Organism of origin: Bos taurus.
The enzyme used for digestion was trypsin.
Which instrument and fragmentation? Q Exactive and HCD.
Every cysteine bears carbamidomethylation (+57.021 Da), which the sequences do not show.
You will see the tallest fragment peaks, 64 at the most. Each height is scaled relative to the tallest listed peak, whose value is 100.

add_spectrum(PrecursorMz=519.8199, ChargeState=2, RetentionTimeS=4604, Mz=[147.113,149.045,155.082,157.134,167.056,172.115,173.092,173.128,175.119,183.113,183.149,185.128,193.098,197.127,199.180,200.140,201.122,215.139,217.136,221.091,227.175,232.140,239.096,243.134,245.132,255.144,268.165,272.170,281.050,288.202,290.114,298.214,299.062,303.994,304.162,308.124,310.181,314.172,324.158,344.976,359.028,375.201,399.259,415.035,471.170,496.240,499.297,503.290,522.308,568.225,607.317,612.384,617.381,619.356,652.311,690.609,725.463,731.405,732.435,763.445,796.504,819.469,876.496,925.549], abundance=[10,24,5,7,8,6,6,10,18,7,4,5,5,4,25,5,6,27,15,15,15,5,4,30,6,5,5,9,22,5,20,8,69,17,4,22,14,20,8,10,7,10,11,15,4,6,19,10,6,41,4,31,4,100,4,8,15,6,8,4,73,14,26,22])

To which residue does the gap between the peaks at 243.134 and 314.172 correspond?
The residue mass of alanine (A) is 71.037, which matches the gap of 71.038.

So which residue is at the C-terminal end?
It is arginine (R).

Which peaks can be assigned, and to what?
  175.119 y1
  272.170 y2
  499.297 y4
  612.384 y5
  725.463 y6
  796.504 y7
  925.549 y8
  243.134 b2
  314.172 b3
  255.144 y2-NH3
  215.139 a2
  298.214 int ALL

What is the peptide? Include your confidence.
IEALLNLPR
Confidence in the match: 0.99

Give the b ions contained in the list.
b2 and b3.